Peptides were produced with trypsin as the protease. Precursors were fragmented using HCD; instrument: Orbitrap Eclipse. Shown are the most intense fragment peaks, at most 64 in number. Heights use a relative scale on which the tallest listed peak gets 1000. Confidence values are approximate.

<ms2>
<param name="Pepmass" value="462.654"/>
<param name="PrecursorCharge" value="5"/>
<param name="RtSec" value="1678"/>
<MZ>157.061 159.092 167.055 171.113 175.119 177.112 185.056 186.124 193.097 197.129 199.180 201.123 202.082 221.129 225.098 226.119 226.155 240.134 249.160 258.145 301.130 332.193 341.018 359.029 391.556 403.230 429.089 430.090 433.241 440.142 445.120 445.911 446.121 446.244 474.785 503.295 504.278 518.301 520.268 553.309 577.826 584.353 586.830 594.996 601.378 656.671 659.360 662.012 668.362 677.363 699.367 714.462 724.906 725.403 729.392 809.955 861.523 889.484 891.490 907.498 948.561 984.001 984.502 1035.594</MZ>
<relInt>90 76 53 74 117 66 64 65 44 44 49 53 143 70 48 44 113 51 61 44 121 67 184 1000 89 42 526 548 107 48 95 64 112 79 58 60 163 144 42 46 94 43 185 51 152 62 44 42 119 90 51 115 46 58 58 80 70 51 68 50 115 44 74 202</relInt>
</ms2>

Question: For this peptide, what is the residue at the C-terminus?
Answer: Lysine (K).

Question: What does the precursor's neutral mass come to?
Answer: The value is 2308.234 Da, the product of (m/z − 1.00728) and 5.

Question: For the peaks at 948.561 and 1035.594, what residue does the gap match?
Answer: The spacing comes out at 87.033. That corresponds to serine (S), residue mass 87.032.

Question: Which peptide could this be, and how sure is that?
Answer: SNTPKYGLIYHSSFIGRAGLK
Confidence in the match: 99%

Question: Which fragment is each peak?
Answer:
185.056	b2-NH3
202.082	b2
391.556	y11³⁺
445.911	y12³⁺
446.244	y12³⁺ isotope
474.785	y9²⁺
518.301	y10²⁺
577.826	y11-H2O²⁺
584.353	y6-NH3
586.830	y11²⁺
601.378	y6
659.360	y12-H2O²⁺
668.362	y12²⁺
714.462	y7
724.906	y13²⁺
725.403	y13²⁺ isotope
809.955	y15²⁺
861.523	y8
891.490	y16²⁺
948.561	y9
1035.594	y10

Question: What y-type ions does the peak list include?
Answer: y6, y7, y8, y9, y10, y11, y12, y13, y15 and y16.

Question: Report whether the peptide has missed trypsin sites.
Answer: missed=2; after K5 and R17.